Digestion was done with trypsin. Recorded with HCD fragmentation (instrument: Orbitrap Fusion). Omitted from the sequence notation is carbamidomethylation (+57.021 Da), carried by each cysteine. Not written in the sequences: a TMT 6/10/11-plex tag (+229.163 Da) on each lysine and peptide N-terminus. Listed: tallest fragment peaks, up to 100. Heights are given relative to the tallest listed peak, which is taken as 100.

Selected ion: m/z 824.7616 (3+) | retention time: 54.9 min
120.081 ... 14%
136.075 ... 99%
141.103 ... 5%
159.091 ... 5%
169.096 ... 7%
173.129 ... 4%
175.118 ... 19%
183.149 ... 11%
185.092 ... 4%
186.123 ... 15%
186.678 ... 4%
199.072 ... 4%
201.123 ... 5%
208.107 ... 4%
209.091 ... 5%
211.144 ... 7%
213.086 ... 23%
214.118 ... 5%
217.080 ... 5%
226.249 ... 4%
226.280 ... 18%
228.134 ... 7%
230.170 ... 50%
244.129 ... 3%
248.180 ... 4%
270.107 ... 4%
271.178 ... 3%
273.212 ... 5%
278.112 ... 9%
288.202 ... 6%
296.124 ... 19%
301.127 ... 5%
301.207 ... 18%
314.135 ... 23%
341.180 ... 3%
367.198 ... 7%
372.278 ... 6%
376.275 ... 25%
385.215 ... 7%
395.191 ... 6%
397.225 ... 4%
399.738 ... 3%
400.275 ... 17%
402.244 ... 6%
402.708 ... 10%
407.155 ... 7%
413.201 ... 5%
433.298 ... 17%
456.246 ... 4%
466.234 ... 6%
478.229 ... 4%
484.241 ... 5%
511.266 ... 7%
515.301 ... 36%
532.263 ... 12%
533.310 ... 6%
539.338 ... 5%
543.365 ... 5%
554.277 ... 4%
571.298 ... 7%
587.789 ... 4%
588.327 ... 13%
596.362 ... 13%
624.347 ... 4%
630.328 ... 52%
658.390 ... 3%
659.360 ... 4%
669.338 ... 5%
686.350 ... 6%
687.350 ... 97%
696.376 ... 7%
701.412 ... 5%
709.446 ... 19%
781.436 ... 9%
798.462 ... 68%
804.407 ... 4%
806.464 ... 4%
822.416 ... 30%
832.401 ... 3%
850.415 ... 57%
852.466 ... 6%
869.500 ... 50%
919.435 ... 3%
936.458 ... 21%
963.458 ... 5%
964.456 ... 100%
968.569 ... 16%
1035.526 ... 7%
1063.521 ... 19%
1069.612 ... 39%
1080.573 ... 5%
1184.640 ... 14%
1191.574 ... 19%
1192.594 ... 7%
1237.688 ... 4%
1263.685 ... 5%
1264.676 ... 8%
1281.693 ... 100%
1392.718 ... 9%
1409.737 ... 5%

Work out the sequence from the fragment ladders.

The precursor at m/z 824.7616, charge 3+, has a neutral mass of 2471.263 Da.

Take water plus a proton (19.018) as the start and read the y series from the C-terminus:
y1 175.118: +156.100 = R
y2 288.202: +113.084 = L/I
y3 402.244: +114.042 = N
y4 588.327: +186.083 = W
y5 701.412: +113.085 = L/I
y6 798.462: +97.050 = P
y7 869.500: +71.038 = A
y8 968.569: +99.069 = V
y9 1069.612: +101.043 = T
y10 1184.640: +115.028 = D
y11 1281.693: +97.053 = P
y12 1409.737: +128.044 = Q
From the final y ion to the whole peptide (MH+): 1062.53 = an unread stretch

b series read N-terminus first; origin at a proton (1.007):
b1 301.207: +300.200 = A with the terminal +229.16
b2 400.275: +99.068 = V
b3 515.301: +115.026 = D
b4 630.328: +115.027 = D
b5 687.350: +57.022 = G
b6 850.415: +163.065 = Y
b7 964.456: +114.041 = N
b8 1063.521: +99.065 = V
b9 1191.574: +128.053 = Q

Calculated mass 2471.265 Da; matched peptide AVDDGYNVQPDTVAPIWNLR. The masses do not tell L from I, so that choice is not read from the ladders.

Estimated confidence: 0.99
Peak identities:
ion	m/z
Imm-Y	136.075
internal-AP-CO	141.103
Imm-W	159.091
internal-AP	169.096
internal-TV-CO	173.129
y1	175.118
internal-PI-CO	183.149
internal-PD-CO	185.092
internal-NV-CO	186.123
internal-DT-H2O	199.072
internal-TV	201.123
internal-PI	211.144
internal-PD	213.086
internal-NV	214.118
internal-DT	217.080
internal-VQ	228.134
whole tag	230.170
y2-NH3	271.178
a1	273.212
internal-YN	278.112
y2	288.202
internal-PDT-H2O	296.124
internal-WN	301.127
b1	301.207
internal-PDT	314.135
a2	372.278
y3-NH3	385.215
internal-PIW	397.225
y6²⁺	399.738
b2	400.275
y3	402.244
internal-PDTV	413.201
internal-PDTVA	484.241
internal-PIWN	511.266
b3	515.301
y4-NH3	571.298
y4	588.327
internal-PIWNL	624.347
b4	630.328
b5-H2O	669.338
b5	687.350
y12-H2O²⁺	696.376
y5	701.412
y6-NH3	781.436
y6	798.462
a6	822.416
b6-H2O	832.401
b6	850.415
y7-NH3	852.466
y7	869.500
a7	936.458
b7	964.456
y8	968.569
a8	1035.526
b8	1063.521
y9	1069.612
y10	1184.640
b9	1191.574
y11-H2O	1263.685
y11-NH3	1264.676
y11	1281.693
y12-NH3	1392.718
y12	1409.737